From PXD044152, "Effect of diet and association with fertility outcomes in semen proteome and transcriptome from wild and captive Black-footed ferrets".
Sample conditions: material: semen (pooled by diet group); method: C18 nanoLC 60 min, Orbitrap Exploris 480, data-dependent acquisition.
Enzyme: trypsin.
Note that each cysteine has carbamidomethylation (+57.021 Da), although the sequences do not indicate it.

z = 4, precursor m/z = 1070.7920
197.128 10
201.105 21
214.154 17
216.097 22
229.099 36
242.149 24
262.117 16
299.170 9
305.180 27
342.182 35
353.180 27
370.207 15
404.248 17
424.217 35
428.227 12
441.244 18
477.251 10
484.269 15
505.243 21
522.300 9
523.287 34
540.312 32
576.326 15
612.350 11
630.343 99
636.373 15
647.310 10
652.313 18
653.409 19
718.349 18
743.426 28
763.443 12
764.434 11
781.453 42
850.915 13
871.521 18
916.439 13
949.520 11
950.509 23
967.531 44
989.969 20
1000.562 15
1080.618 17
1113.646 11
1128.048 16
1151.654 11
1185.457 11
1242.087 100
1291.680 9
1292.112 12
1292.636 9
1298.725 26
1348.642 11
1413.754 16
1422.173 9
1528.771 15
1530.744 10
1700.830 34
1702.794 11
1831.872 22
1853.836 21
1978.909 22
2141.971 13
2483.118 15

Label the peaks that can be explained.
305.180: y3 +SAK; 404.248: y4 +V; 630.343: y6 +PE; 743.426: y7 +L; 871.521: y8 +K; 1000.562: y9 +E; 1113.646: y10 +L; 1298.725: y12 +GQ; 1413.754: y13 +D; 1528.771: y14 +D; 1700.830: y16 +GD; 850.915: y16(2+); 1831.872: y17 +M; 916.439: y17(2+); 989.969: y18(2+) +F; 1128.048: y20(2+) +LY; 1242.087: y22(2+) +PM; 1348.642: y24(2+) +NV; 1422.173: y25(2+) +F; 242.149: b2 +QL; 370.207: b3 +Q; 441.244: b4 +A; 540.312: b5 +V; 781.453: b7 +LQ; 967.531: b8 +W; 1080.618: b9 +I; 1151.654: b10 +A; 612.350: y11-18(2+); 353.180: b3-17; 424.217: b4-17; 522.300: b5-18; 523.287: b5-17; 636.373: b6-17; 763.443: b7-18; 764.434: b7-17; 949.520: b8-18; 950.509: b8-17; 214.154: a2; 197.128: int. VP; 201.105: int. PM-28; 216.097: int. SQ; 229.099: int. PM; 262.117: int. FN; 299.170: int. QAV; 342.182: int. PML; 428.227: int. LQW; 505.243: int. PMLY; 652.313: int. PMLYF

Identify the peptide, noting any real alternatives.
1. QLQAVLQWIAASQFNVPMLYFMGDDDGQLEKLPEVSAK (0.99)